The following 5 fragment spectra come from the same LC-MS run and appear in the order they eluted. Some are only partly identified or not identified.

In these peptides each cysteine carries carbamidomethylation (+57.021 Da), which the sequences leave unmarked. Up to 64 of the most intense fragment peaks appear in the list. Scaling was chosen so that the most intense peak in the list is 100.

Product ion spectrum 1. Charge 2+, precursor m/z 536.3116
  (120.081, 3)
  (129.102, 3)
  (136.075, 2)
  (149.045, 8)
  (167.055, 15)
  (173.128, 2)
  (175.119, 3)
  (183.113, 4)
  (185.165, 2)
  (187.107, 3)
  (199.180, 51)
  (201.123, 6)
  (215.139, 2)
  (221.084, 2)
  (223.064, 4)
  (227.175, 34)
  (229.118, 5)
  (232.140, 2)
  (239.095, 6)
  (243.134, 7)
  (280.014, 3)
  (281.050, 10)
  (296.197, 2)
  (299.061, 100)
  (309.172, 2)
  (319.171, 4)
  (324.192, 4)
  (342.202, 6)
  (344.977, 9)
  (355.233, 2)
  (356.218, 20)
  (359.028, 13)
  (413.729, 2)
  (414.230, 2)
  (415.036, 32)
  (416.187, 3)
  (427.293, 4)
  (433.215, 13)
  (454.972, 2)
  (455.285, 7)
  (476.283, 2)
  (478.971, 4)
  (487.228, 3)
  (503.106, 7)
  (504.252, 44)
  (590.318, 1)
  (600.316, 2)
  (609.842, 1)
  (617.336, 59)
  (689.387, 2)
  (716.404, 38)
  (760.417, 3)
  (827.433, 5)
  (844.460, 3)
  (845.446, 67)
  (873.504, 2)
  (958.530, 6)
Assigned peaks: 175.119 [y1], 232.140 [y2], 319.171 [y3], 433.215 [y4], 504.252 [y5], 617.336 [y6], 309.172 [y6^2], 716.404 [y7], 845.446 [y8], 958.530 [y9], 227.175 [b2], 356.218 [b3], 455.285 [b4], 416.187 [y4-NH3], 487.228 [y5-NH3], 827.433 [y8-H2O], 199.180 [a2], 427.293 [a4], 201.123 [int(Q[+0.9840]V-CO)], 215.139 [int(LQ[+0.9840]-CO)], 229.118 [int(Q[+0.9840]V)], 243.134 [int(LQ[+0.9840])], 342.202 [int(LQ[+0.9840]V)]
Proposed peptide: LLQ[+0.9840]VIANSGR
Match probability: 99%
Precursor error: +0.2 ppm
Protein match: Armadillo-like helical domain containing protein 1 (ARMH1, Q6PIY5)
Residues: 128-137
Precursor neutral mass: 1070.609 Da

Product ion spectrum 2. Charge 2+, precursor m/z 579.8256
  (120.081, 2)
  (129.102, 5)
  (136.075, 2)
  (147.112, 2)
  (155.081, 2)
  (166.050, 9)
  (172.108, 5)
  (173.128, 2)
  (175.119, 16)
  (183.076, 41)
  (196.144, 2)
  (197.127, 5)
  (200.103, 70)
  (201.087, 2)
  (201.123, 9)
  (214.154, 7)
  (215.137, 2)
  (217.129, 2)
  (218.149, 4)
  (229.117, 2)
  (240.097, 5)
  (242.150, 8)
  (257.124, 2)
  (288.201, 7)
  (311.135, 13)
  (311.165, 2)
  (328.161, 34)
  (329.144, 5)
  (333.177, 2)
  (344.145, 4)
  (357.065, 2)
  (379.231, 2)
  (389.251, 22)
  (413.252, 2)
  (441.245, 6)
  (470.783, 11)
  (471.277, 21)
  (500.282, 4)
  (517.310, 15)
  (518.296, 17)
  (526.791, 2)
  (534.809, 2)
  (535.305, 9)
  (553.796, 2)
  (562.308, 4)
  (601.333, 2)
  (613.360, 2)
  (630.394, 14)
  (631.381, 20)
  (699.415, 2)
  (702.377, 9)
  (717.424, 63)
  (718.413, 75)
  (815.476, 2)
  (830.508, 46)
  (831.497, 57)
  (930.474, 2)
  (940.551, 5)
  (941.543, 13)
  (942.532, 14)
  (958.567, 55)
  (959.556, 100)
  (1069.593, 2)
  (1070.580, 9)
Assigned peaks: 175.119 [y1], 288.201 [y2], 389.251 [y3], 517.310 [y4], 630.394 [y5], 717.424 [y6], 830.508 [y7], 958.567 [y8], 200.103 [b2], 328.161 [b3], 441.245 [b4], 500.282 [y4-NH3], 699.415 [y6-H2O], 940.551 [y8-H2O], 941.543 [y8-NH3], 470.783 [y8-H2O^2], 471.277 [y8-NH3^2], 1069.593 [y9-NH3], 534.809 [y9-H2O^2], 535.305 [y9-NH3^2], 183.076 [b2-NH3], 311.135 [b3-NH3], 172.108 [a2], 413.252 [a4], 173.128 [int(LS-CO)], 197.127 [int(TL-H2O)], 201.123 [int(LS)], 214.154 [int(QL-CO)], 215.137 [int(TL)], 242.150 [int(QL)], 257.124 [int(QQ)]
Proposed peptide: AQQLSLQTLR as its M+1 isotope
Match probability: 65%
Other possibilities: AQQLSLQ[+0.9840]TLR - 15%; AQQ[+0.9840]LSLQTLR - 10%
Protein match: Armadillo-like helical domain containing protein 1 (ARMH1, Q6PIY5)
Residues: 201-210
Precursor neutral mass: 1157.637 Da (M+1 peak)

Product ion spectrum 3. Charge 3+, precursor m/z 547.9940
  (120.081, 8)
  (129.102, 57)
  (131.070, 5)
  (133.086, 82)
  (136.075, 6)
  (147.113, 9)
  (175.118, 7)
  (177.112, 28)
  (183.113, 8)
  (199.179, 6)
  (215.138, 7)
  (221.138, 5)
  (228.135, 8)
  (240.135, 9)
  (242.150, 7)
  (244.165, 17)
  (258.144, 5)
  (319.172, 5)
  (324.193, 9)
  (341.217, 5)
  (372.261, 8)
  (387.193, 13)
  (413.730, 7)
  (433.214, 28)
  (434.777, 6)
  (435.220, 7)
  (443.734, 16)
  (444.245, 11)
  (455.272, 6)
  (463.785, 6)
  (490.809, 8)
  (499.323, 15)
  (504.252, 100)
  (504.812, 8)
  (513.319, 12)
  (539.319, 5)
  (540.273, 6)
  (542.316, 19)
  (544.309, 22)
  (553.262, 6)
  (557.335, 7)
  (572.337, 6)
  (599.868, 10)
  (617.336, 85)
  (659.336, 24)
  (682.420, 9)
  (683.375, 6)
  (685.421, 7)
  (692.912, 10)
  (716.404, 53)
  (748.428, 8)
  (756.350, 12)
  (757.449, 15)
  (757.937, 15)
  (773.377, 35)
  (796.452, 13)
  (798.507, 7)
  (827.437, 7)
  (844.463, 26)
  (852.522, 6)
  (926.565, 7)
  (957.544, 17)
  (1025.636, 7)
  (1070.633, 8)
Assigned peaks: 175.118 [y1], 319.172 [y3], 433.214 [y4], 504.252 [y5], 617.336 [y6], 716.404 [y7], 844.463 [y8], 957.544 [y9], 1070.633 [y10], 599.868 [y11^2], 692.912 [y13^2], 258.144 [b2], 444.245 [b4], 572.337 [b5], 685.421 [b6], 798.507 [b7], 926.565 [b8], 463.785 [b8^2], 1025.636 [b9], 513.319 [b9^2], 827.437 [y8-NH3], 413.730 [y8-H2O^2], 748.428 [y14-H2O^2], 240.135 [b2-H2O], 455.272 [b8-NH3^2], 504.812 [b9-NH3^2], 542.316 [prec-NH3^3], 228.135 [int(QV)], 242.150 [int(LQ)], 341.217 [int(LQV)]
Proposed peptide: KESVKLLQVIANSGR
Match probability: 99%
Precursor error: +1.7 ppm
Protein match: Armadillo-like helical domain containing protein 1 (ARMH1, Q6PIY5)
Residues: 123-137
Precursor neutral mass: 1640.960 Da

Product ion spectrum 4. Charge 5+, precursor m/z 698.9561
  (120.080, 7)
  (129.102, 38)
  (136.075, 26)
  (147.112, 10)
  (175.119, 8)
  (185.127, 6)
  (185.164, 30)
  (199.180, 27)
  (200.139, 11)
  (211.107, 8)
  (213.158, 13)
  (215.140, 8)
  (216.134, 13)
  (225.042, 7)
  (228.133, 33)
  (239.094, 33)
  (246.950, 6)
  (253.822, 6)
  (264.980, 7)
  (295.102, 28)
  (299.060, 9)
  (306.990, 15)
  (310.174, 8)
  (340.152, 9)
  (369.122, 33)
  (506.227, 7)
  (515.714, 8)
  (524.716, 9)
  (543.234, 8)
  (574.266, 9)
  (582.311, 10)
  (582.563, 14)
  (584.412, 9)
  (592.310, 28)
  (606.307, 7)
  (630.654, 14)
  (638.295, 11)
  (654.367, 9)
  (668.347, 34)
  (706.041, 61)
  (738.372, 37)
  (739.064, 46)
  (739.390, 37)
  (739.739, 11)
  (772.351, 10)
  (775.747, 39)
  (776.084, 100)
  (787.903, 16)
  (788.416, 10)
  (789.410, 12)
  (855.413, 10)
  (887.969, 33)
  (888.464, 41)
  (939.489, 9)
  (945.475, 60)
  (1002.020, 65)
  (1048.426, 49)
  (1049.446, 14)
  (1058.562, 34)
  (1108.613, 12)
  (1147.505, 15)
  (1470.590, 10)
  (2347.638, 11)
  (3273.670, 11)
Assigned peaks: 147.112 [y1], 310.174 [y2], 738.372 [y12^2], 787.903 [y13^2], 887.969 [y15^2], 592.310 [y15^3], 945.475 [y16^2], 630.654 [y16^3], 1002.020 [y17^2], 668.347 [y17^3], 1058.562 [y18^2], 706.041 [y18^3], 739.064 [y19^3], 216.134 [b2], 1147.505 [b10], 129.102 [y1-H2O], 543.234 [b5-H2O], 772.351 [b7-H2O], 515.714 [b9-H2O^2], 185.164 [int(VL-CO)], 200.139 [int(VQ-CO)], 213.158 [int(VL)], 228.133 [int(VQ)], 136.075 [immonium Y], 888.464 [y15^2+i]
Proposed peptide: SKSEETQEEVQVLLDSLVHGNPKYQNQVYK as its M+1 isotope
Match probability: 90%
Protein match: Armadillo-like helical domain containing protein 1 (ARMH1, Q6PIY5)
Residues: 159-188
Precursor neutral mass: 3489.744 Da (M+1 peak)

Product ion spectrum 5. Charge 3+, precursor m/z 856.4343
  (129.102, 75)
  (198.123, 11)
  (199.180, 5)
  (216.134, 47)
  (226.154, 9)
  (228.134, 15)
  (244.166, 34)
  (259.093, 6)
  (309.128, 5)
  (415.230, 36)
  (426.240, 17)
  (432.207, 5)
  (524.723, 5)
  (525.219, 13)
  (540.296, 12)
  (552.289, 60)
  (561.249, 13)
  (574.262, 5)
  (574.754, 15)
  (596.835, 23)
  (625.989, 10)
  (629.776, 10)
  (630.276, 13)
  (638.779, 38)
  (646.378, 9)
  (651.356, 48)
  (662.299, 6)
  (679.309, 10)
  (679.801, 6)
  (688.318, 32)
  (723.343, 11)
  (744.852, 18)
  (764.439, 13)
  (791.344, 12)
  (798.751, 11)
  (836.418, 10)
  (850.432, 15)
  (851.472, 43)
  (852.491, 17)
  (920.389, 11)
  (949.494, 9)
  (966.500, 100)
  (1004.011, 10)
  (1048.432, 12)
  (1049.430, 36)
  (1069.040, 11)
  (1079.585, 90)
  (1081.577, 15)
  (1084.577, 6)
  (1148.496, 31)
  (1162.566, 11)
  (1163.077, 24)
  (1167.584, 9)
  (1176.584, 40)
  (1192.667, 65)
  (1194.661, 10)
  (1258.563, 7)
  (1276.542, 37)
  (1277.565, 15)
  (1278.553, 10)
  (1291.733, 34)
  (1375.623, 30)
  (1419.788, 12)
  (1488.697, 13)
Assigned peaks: 244.166 [y2], 415.230 [y4], 552.289 [y5], 651.356 [y6], 764.439 [y7], 851.472 [y8], 426.240 [y8^2], 966.500 [y9], 1079.585 [y10], 540.296 [y10^2], 1192.667 [y11], 596.835 [y11^2], 1291.733 [y12], 646.378 [y12^2], 1419.788 [y13], 1004.011 [y18^2], 1176.584 [y21^2], 216.134 [b2], 432.207 [b4], 561.249 [b5], 662.299 [b6], 791.344 [b7], 920.389 [b8], 1049.430 [b9], 525.219 [b9^2], 1148.496 [b10], 574.754 [b10^2], 1276.542 [b11], 638.779 [b11^2], 1375.623 [b12], 688.318 [b12^2], 1488.697 [b13], 744.852 [b13^2], 1162.566 [b21^2], 129.102 [y1-H2O], 226.154 [y2-H2O], 1167.584 [y21-H2O^2], 198.123 [b2-H2O], 629.776 [b11-H2O^2], 630.276 [b11-NH3^2], 679.309 [b12-H2O^2], 679.801 [b12-NH3^2], 850.432 [prec-H2O^3], 228.134 [int(VQ)], 259.093 [int(EE)], 309.128 [int(HGN)], 1163.077 [b21^2+i]
Proposed peptide: SKSEETQ[+0.9840]EEVQVLLDSLVHGNPK
Match probability: 99%
Precursor error: +1.9 ppm
Protein match: Armadillo-like helical domain containing protein 1 (ARMH1, Q6PIY5)
Residues: 159-181
Precursor neutral mass: 2566.281 Da

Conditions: Species of origin: Homo sapiens. The proteins had been digested by trypsin. The data were collected using HCD fragmentation.